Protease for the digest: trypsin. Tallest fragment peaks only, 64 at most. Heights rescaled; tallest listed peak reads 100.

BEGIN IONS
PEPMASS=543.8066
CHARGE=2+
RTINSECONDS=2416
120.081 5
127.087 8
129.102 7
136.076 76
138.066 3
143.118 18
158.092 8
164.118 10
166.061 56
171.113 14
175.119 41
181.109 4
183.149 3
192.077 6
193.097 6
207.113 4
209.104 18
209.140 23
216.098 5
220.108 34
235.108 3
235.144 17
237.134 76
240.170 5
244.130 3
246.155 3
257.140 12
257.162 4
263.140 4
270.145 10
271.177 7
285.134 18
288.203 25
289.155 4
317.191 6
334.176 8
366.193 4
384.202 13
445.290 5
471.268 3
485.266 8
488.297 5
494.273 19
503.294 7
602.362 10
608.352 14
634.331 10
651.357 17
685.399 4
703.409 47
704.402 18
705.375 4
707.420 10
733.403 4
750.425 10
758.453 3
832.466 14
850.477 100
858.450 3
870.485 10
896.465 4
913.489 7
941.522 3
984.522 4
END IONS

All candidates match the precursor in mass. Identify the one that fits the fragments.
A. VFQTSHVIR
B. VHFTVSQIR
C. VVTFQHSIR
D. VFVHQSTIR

The answer is B. Matched ions (b and y): 3 for A, 9 for B, 3 for C and 3 for D.

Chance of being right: 99%
Fragment ions:
| m/z | ion |
|---|---|
| 120.081 | immonium F |
| 158.092 | y1-NH3 |
| 175.119 | y1 |
| 209.140 | a2 |
| 216.098 | internal-SQ |
| 237.134 | b2 |
| 257.140 | internal-HF-CO |
| 271.177 | y2-NH3 |
| 285.134 | internal-HF |
| 288.203 | y2 |
| 366.193 | b3-H2O |
| 384.202 | b3 |
| 485.266 | y8-H2O 2+ |
| 494.273 | y8 2+ |
| 503.294 | y4 |
| 602.362 | y5 |
| 685.399 | y6-H2O |
| 703.409 | y6 |
| 832.466 | y7-H2O |
| 850.477 | y7 |